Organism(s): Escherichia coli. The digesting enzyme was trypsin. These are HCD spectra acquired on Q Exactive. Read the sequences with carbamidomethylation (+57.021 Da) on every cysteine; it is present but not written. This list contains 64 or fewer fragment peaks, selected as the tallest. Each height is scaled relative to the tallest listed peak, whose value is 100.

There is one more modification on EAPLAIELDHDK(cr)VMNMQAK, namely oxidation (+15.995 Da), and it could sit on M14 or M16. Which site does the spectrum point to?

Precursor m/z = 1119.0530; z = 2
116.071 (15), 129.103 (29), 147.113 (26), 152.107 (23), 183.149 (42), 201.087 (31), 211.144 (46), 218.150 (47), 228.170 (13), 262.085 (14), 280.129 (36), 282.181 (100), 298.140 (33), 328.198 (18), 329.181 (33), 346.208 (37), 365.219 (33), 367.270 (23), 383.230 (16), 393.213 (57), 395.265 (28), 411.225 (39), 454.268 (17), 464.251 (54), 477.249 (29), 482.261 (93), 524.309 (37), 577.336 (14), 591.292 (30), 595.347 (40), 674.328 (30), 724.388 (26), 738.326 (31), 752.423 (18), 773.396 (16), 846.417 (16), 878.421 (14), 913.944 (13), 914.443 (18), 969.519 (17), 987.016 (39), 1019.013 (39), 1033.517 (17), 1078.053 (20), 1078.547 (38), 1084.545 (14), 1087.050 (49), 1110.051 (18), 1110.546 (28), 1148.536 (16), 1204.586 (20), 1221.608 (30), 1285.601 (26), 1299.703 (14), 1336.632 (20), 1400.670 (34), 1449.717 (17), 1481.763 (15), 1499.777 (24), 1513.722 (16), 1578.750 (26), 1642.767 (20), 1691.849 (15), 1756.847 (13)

The site is M14: EAPLAIELDHDK(cr)VM(ox)NMQAK. When tested against y4 at 477.249 and y5 at 591.292, the placement at M14 holds and the placement at M16 does not.

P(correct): 0.99
Ion assignments: {"y1": 147.113, "y2": 218.150, "y3": 346.208, "y4": 477.249, "y5": 591.292, "y6": 738.326, "y8": 1033.517, "y9": 1148.536, "y10": 1285.601, "y12": 1513.722, "y13": 1642.767, "y14^2": 878.421, "y15^2": 913.944, "y17^2": 1019.013, "b2": 201.087, "b3": 298.140, "b4": 411.225, "b5": 482.261, "b6": 595.347, "b7": 724.388, "b11": 1204.586, "b13": 1499.777, "y1-H2O": 129.103, "y3-H2O": 328.198, "y3-NH3": 329.181, "y6-CH4SO": 674.328, "y7-CH4SO": 773.396, "y8-CH4SO": 969.519, "y9-CH4SO": 1084.545, "y10-CH4SO": 1221.608, "y11-CH4SO": 1336.632, "y12-CH4SO": 1449.717, "y13-CH4SO": 1578.750, "y14-CH4SO": 1691.849, "y17-CH4SO^2": 987.016, "b3-H2O": 280.129, "b4-H2O": 393.213, "b5-H2O": 464.251, "b6-H2O": 577.336, "b13-H2O": 1481.763, "a4": 383.230, "a5": 454.268, "parent-CH4SO^2": 1087.050, "parent-H2O^2": 1110.051, "parent-NH3^2": 1110.546, "PL-CO internal": 183.149, "PL internal": 211.144, "M(ox)N internal": 262.085, "APL internal": 282.181, "PLAI internal": 395.265, "PLAIE internal": 524.309, "y15^2 isotope": 914.443}